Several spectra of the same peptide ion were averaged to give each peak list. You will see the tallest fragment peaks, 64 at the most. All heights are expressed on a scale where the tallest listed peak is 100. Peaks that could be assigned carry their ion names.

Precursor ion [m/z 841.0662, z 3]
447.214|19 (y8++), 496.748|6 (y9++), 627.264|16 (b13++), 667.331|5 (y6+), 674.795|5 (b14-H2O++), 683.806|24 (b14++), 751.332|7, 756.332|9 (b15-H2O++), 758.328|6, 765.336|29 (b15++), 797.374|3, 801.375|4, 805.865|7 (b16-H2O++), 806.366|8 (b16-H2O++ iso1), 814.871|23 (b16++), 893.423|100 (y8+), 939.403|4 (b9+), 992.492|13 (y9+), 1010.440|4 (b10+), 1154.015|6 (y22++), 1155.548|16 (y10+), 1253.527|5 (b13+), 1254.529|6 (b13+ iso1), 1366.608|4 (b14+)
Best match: TISGEQHGEAGGEIYVPESYAAQK, strong
Calculated monoisotopic mass: 2520.1769 Da | Explained intensity: 94%

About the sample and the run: Sample species: Zea mays. Peptide fragmentation: CID.